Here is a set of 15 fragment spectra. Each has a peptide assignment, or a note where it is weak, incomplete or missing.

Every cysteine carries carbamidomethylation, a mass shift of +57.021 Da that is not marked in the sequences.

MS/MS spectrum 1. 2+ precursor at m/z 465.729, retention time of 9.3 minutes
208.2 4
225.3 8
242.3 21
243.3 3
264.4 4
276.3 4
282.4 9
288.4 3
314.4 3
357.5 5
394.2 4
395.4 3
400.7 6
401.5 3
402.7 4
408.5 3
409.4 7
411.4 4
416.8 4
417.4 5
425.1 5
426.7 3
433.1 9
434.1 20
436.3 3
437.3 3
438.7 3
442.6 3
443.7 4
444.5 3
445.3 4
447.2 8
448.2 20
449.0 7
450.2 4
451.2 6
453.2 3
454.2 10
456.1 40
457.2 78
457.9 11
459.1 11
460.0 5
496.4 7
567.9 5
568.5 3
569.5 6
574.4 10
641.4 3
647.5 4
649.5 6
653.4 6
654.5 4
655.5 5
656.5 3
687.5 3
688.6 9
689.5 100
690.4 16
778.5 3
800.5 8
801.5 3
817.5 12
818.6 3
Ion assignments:
mz,ion
282.4,y2 +EK(+6)
411.4,y3 +E
574.4,y4 +Y
689.5,y5 +D
817.5,y6 +Q
242.3,b2 +LQ
357.5,b3 +D
649.5,b5 +YE
778.5,b6 +E
800.5,y6-NH3
225.3,b2-NH3
457.2,parent-H2O++
690.4,y5 13C
801.5,y6-NH3 13C
818.6,y6 13C
What it could be:
1. LQDYEEK(+6) (confident, 99%)
Formula: C34[13C]6H61N9O16
Share of listed intensity explained: 49%

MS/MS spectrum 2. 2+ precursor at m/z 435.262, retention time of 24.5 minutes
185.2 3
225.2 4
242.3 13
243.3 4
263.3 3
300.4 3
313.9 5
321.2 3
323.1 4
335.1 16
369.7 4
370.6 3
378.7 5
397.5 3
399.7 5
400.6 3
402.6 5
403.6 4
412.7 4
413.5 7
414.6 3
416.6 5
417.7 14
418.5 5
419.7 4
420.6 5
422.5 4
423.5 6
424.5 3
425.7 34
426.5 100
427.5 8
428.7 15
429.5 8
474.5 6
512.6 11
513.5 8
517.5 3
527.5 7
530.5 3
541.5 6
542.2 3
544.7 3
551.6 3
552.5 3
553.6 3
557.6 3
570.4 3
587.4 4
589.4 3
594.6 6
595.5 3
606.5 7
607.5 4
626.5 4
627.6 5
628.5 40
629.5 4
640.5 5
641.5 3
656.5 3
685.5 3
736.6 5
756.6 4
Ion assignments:
mz,ion
300.4,y2 +FK(+6)
527.5,y4 +QV
628.5,y5 +T
756.6,y6 +Q
242.3,b2 +LQ
570.4,b5 +TQV
225.2,b2-NH3
426.5,parent-H2O++
629.5,y5 13C
What it could be:
1. LQTQVFK(+6) (confident, 98%)
Formula: C34[13C]6H66N10O11
Share of listed intensity explained: 37%

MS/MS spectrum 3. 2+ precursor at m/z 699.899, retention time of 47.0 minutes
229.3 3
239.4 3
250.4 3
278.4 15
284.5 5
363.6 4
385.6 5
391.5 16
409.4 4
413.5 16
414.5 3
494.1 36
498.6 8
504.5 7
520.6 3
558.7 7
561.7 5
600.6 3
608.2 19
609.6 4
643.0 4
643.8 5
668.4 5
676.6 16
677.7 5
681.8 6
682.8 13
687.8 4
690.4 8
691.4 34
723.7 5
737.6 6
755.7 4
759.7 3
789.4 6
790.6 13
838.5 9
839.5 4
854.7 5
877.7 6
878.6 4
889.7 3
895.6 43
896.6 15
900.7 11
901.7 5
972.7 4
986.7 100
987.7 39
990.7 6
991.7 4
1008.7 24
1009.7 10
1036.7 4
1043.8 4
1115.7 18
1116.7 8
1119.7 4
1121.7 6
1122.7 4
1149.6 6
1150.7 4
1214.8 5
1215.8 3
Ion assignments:
mz,ion
250.4,y2 +PK(+6)
363.6,y3 +L
676.6,y6 +PSE
790.6,y7 +N
986.7,y9 +PV
494.1,y9++
1115.7,y10 +E
1214.8,y11 +V
608.2,y11++
284.5,b3 +IAV
413.5,b4 +E
609.6,b6 +PV
723.7,b7 +N
1036.7,b10 +PSE
1149.6,b11 +L
1008.7,a10
691.4,parent-H2O++
414.5,b4 13C
677.7,y6 13C
987.7,y9 13C
1116.7,y10 13C
1150.7,b11 13C
1215.8,y11 13C
What it could be:
1. IAVEPVNPSELPK(+6) (confident, 99%)
Formula: C57[13C]6H105N15O20
Share of listed intensity explained: 56%

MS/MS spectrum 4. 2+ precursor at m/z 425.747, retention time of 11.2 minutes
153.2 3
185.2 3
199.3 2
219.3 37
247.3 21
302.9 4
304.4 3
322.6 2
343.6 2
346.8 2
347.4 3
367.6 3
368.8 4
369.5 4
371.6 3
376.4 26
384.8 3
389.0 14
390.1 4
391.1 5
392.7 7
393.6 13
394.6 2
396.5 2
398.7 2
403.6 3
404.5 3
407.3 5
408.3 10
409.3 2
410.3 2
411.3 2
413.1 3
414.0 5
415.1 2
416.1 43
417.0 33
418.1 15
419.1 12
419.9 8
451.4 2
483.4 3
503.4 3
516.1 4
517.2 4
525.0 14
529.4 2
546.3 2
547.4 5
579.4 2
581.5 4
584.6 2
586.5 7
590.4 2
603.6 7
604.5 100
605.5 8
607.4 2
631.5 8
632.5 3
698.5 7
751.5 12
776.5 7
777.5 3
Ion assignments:
mz,ion
153.2,y1 +K(+6)
547.4,y5
604.5,y6 +G
751.5,y7 +F
376.4,y7++
247.3,b2 +VF
304.4,b3 +G
698.5,b7
529.4,y5-H2O
586.5,y6-H2O
219.3,a2
605.5,y6 13C
What it could be:
1. VFGGTVHK(+6) (probable, 95%)
Formula: C33[13C]6H61N11O10
Share of listed intensity explained: 43%

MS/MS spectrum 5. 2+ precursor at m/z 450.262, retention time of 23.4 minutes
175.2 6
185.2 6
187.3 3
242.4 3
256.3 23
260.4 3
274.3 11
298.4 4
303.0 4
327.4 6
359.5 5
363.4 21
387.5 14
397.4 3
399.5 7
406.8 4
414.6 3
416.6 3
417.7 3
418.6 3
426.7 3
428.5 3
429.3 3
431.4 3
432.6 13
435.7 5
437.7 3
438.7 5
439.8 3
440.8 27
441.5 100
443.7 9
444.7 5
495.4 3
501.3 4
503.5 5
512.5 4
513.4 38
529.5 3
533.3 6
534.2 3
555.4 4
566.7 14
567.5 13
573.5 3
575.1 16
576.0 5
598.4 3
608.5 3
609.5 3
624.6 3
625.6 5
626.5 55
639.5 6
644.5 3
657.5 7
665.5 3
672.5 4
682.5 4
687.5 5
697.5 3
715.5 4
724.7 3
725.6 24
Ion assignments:
mz,ion
185.2,y1 +R(+10)
298.4,y2 +L
399.5,y3 +T
513.4,y4 +N
626.5,y5 +I
725.6,y6 +V
363.4,y6++
175.2,b2 +SS
274.3,b3 +V
387.5,b4 +I
501.3,b5 +N
715.5,b7 +TL
495.4,y4-H2O
608.5,y5-H2O
256.3,b3-H2O
697.5,b7-H2O
441.5,parent-H2O++
What it could be:
1. SSVINTLR(+10) (confident, 99%)
Formula: C31[13C]6H68N8[15N]4O13
Share of listed intensity explained: 57%

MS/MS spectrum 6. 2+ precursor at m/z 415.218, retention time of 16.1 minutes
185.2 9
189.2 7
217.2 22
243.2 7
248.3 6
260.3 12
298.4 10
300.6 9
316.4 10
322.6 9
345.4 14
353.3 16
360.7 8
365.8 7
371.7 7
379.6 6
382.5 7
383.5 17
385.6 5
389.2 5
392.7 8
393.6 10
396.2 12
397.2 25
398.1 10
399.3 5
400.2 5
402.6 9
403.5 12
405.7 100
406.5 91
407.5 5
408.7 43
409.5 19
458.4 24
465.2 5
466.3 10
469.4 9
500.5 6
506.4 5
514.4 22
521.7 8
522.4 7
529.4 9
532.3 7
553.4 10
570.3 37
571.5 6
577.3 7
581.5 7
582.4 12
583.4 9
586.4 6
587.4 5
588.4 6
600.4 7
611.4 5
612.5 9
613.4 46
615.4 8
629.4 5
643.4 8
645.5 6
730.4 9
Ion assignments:
mz,ion
185.2,y1 +R(+10)
298.4,y2 +L
514.4,y4 +TD
613.4,y5 +V
217.2,b2 +SE
316.4,b3 +V
532.3,b5 +TD
645.5,b6 +L
189.2,a2
What it could be:
1. SEVTDLR(+10) (probable, 95%)
Formula: C27[13C]6H58N6[15N]4O14
Share of listed intensity explained: 16%

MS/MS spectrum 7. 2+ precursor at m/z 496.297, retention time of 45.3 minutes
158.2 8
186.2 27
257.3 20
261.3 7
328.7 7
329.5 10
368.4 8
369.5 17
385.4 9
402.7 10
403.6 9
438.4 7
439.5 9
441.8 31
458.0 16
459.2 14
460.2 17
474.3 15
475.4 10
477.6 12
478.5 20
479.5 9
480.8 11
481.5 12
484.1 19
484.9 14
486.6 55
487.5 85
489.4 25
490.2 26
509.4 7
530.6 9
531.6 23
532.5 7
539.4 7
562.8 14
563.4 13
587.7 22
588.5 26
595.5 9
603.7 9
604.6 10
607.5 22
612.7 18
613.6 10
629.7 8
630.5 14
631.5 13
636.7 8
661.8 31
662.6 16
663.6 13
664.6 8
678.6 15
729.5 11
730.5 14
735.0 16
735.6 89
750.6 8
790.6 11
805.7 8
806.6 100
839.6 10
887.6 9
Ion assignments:
mz,ion
607.5,y5
678.6,y6 +A
735.6,y7 +G
806.6,y8 +A
439.5,y9++ +A
186.2,b2 +NA
257.3,b3 +A
385.4,b5 +GA
839.6,b9
158.2,a2
487.5,parent-H2O++
What it could be:
1. NAAGALDLLK(+6) (confident, 99%)
Formula: C37[13C]6H76N12O14
Share of listed intensity explained: 34%

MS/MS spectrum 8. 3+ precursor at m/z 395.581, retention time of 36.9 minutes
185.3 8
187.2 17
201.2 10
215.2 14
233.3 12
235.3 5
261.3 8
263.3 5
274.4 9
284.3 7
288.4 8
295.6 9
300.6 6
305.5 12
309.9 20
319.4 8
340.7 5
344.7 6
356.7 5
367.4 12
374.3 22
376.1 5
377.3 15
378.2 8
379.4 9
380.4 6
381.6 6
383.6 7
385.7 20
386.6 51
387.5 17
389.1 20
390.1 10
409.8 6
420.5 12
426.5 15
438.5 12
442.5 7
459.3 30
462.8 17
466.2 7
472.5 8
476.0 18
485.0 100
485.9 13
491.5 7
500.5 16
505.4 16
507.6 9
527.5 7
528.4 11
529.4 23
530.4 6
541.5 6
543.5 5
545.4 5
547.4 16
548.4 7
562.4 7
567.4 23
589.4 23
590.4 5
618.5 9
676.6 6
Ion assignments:
mz,ion
367.4,y3 +LTK(+6)
438.5,y4 +A
567.4,y5 +E
284.3,y5++
263.3,b2 +K(+6)Q
505.4,b4 +EL
618.5,b5 +L
309.9,b5++
409.8,b7++ +EA
235.3,a2
374.3,b3-H2O or b6++
What it could be:
1. K(+6)QELLEALTK(+6) (probable, 95%)
Formula: C40[13C]12H93N13O17
Share of listed intensity explained: 16%

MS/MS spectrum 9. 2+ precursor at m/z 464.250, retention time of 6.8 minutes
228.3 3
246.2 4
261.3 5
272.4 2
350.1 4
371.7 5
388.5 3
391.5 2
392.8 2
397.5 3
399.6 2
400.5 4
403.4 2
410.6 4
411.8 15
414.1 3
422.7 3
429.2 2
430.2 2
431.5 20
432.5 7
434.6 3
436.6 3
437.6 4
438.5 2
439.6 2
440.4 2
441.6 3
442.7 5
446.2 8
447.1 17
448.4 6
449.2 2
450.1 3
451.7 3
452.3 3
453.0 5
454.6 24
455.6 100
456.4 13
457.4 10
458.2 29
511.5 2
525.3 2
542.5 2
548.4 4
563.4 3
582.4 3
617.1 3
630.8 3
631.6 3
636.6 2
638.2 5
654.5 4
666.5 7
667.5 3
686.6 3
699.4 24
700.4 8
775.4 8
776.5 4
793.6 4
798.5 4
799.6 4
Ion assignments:
mz,ion
403.4,y3 +LHK(+6)
654.5,y5 +NH
525.3,b4
775.4,b6 +LH
246.2,a2
455.6,parent-H2O++
776.5,b6 13C
What it could be:
1. CINHLHK(+6) (possible, 45%)
2. something else (possible, 55%)

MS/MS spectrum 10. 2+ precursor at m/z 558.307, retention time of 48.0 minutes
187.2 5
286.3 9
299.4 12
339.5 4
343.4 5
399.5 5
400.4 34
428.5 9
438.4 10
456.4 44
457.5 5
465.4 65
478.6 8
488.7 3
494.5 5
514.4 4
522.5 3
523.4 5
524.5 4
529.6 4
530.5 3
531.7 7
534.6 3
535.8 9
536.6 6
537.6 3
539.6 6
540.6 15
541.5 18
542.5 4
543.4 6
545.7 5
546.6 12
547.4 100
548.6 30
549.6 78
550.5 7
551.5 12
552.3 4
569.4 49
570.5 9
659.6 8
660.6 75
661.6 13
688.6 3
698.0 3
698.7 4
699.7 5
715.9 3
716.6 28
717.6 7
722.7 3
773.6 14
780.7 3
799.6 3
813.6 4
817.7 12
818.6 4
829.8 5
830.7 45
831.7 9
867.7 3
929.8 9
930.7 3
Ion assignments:
mz,ion
299.4,y2 +NR(+10)
400.4,y3 +T
547.4,y4 +F
660.6,y5 +L
773.6,y6 +L
830.7,y7 +G
929.8,y8 +V
465.4,y8++
187.2,b2 +GE
286.3,b3 +V
343.4,b4 +G
456.4,b5 +L
569.4,b6 +L
716.6,b7 +F
817.7,b8 +T
813.6,y7-NH3
438.4,b5-H2O
551.5,b6-H2O
799.6,b8-H2O
428.5,a5
541.5,a6
688.6,a7
549.6,parent-H2O++
457.5,b5 13C
548.6,y4 13C
552.3,b6-H2O 13C
570.5,b6 13C
661.6,y5 13C
717.6,b7 13C
818.6,b8 13C
831.7,y7 13C
930.7,y8 13C
What it could be:
1. GEVGLLFTNR(+10) (confident, 99%)
Formula: C43[13C]6H80N10[15N]4O15
Share of listed intensity explained: 81%

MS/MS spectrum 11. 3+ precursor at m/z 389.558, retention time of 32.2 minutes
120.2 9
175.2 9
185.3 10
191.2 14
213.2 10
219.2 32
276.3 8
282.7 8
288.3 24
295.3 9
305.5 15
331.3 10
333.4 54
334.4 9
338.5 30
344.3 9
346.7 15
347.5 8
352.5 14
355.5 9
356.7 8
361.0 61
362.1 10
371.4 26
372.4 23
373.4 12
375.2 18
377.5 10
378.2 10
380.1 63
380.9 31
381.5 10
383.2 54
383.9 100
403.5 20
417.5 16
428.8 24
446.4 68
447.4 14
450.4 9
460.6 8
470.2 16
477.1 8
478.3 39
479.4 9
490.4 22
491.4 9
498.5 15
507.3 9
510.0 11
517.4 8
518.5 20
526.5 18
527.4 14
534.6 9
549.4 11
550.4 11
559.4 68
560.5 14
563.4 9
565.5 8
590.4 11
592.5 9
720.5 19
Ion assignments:
mz,ion
276.3,y2 +EK
333.4,y3 +G
446.4,y4 +I
344.3,y6++ +LQ
592.5,b5
720.5,b6 +Q
361.0,b6++
417.5,b7++ +I
447.4,y4 13C
What it could be:
1. LLHDLQIGEK isolated at M+1 (probable, 85%)
2. something else (unlikely, 15%)
Formula: C52H88N14O16
Share of listed intensity explained: 20%

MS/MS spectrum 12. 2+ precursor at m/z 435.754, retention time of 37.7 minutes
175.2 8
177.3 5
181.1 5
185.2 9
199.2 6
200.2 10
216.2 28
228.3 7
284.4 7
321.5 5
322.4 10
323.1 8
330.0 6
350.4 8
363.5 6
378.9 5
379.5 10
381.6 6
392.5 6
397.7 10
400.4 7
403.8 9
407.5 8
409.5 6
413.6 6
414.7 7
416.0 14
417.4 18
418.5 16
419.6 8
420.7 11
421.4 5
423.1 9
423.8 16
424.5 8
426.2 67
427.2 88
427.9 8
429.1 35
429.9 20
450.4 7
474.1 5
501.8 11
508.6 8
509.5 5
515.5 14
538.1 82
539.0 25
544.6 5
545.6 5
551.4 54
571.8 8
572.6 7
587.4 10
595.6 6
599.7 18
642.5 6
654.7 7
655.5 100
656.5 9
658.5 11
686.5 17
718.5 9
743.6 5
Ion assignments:
mz,ion
379.5,y3 +ILK(+6)
508.6,y4 +E
655.5,y5 +F
216.2,b2 +SQ
718.5,b6
199.2,b2-NH3
587.4,b5-H2O
427.2,parent-H2O++
656.5,y5 13C
What it could be:
1. SQFEILK(+6) (probable, 95%)
Formula: C34[13C]6H65N9O12
Share of listed intensity explained: 28%

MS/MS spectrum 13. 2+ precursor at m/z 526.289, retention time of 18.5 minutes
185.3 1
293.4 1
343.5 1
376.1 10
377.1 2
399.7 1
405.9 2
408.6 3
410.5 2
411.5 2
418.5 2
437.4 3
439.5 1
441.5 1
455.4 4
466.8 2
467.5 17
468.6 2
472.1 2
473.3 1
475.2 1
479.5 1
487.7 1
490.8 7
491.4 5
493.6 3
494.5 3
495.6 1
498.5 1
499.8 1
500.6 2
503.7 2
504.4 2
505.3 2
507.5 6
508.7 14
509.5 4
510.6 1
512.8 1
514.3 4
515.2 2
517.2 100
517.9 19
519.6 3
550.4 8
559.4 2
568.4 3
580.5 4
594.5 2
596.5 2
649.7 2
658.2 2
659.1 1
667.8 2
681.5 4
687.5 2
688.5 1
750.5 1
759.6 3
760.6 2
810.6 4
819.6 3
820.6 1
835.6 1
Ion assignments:
mz,ion
467.5,y4
580.5,y5 +L
681.5,y6 +T
810.6,y7 +E
405.9,y7++
455.4,b4-NH3
568.4,b5-NH3
517.2,parent-H2O++
468.6,y4 13C
What it could be:
1. QLETLGQEK(+6) (confident, 98%)
Formula: C38[13C]6H76N12O17
Share of listed intensity explained: 47%

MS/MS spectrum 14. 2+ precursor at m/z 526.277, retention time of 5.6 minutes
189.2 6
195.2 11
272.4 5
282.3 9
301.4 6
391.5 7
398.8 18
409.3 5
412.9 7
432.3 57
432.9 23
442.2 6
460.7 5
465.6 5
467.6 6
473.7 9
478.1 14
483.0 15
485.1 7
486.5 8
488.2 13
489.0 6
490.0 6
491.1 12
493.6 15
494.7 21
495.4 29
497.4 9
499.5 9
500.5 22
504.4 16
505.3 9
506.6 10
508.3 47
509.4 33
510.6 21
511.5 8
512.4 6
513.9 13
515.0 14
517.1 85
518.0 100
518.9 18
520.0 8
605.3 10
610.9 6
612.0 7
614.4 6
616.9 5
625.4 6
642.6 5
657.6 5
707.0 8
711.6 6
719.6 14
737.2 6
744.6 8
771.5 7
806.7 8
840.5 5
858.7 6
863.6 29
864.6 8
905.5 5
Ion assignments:
mz,ion
391.5,y3 +THK(+6)
504.4,y4 +L
719.6,y6 +SQ
806.7,y7 +S
863.6,y8 +G
432.3,y8++
483.0,y9++ +T
189.2,b2 +ST
272.4,y2-H2O
486.5,y4-H2O
614.4,y5-H2O
744.6,b8-H2O
517.1,parent-H2O++
864.6,y8 13C
What it could be:
1. STGSSQLTHK(+6) (confident, 99%)
Formula: C36[13C]6H72N14O17
Share of listed intensity explained: 29%

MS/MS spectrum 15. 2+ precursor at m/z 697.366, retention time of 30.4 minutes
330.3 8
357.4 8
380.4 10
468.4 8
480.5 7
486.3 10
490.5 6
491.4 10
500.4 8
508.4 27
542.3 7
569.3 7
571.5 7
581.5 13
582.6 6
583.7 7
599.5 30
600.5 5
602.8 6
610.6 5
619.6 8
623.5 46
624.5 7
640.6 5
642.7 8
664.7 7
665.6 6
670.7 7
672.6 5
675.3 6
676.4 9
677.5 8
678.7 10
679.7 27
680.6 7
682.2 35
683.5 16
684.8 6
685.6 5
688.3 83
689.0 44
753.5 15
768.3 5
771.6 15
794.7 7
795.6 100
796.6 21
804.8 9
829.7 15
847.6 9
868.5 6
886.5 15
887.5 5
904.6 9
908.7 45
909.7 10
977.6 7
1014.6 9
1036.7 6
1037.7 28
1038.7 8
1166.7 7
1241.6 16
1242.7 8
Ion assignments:
mz,ion
380.4,y3 +NLK(+6)
508.4,y4 +Q
623.5,y5 +D
795.6,y7 +TA
908.7,y8 +L
1037.7,y9 +E
1166.7,y10 +E
619.6,y11++ +A
357.4,b4
486.3,b5 +E
599.5,b6 +L
771.6,b8 +TA
886.5,b9 +D
1014.6,b10 +Q
1241.6,b12 +NL
490.5,y4-H2O
491.4,y4-NH3
468.4,b5-H2O
581.5,b6-H2O
753.5,b8-H2O
868.5,b9-H2O
571.5,a6
688.3,parent-H2O++
582.6,b6-H2O 13C
600.5,b6 13C
624.5,y5 13C
796.6,y7 13C
887.5,b9 13C
909.7,y8 13C
1038.7,y9 13C
1242.7,b12 13C
What it could be:
1. VGAEELTADQNLK(+6) (confident, 99%)
Formula: C52[13C]6H98N16O23
Share of listed intensity explained: 64%

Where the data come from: This one is from Homo sapiens. Conditions of this sample: strain: HCT116; material: cells; treatment: anti-FLAG immunoprecipitation (iChIP of p16INK4A locus). Digestion: trypsin. The measurements used LTQ Orbitrap Velos as the mass spectrometer and CID for fragmentation. Fragment masses are of low resolution, good to about 0.5 m/z.